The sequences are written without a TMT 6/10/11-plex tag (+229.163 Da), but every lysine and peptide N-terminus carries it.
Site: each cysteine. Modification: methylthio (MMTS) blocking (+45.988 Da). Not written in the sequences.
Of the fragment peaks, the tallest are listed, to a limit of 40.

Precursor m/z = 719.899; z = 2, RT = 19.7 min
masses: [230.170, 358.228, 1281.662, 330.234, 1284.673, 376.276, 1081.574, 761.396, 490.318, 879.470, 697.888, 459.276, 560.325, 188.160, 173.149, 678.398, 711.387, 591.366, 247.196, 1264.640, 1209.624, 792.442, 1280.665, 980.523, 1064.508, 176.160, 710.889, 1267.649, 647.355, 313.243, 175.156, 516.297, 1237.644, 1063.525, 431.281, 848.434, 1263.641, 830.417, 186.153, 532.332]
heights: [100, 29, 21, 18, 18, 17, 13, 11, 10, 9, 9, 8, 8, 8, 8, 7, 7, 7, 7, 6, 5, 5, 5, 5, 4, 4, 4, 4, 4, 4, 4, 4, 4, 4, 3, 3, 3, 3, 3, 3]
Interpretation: QTTSNSTNK
P(correct): 99%
Mods: only the fixed ones; Formula: C53[13C]8H105N15[15N]2O22; Bonds covered: 8 of 8; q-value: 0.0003; Protein match: Monocarboxylate transporter 2 (SLC16A7, G1SIY0); Residues: 202-210; Observed mass: 1437.783 Da
Peaks accounted for: [(376.276, "y1"), (490.318, "y2"), (591.366, "y3"), (678.398, "y4"), (792.442, "y5"), (879.470, "y6"), (980.523, "y7"), (1081.574, "y8"), (358.228, "b1"), (459.276, "b2"), (560.325, "b3"), (647.355, "b4"), (761.396, "b5"), (848.434, "b6"), (1063.525, "b8"), (830.417, "b6-H2O"), (330.234, "a1"), (431.281, "a2"), (532.332, "a3"), (710.889, "precursor-H2O++"), (711.387, "precursor-NH3++"), (230.170, "cleaved tag")]

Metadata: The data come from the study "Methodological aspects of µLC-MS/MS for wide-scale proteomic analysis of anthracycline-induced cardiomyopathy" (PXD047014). The sample derives from Oryctolagus cuniculus. LV myocardium lysed in SDC/urea, TCEP/MMTS, acetone precipitation, Lys-C/trypsin digestion, TMT 10-plex labelling and pooling, high-pH reversed-phase fractionation, microflow (HALO C18, 1 mm) or nanoflow LC on Q Exactive Plus, positive mode MS2. Experimental condition: strain: New Zealand White; material: left ventricular myocardium; tmt channels: daunorubicin-treated and saline control, 3 animals each. Protease for the digest: trypsin. Fragmentation: HCD.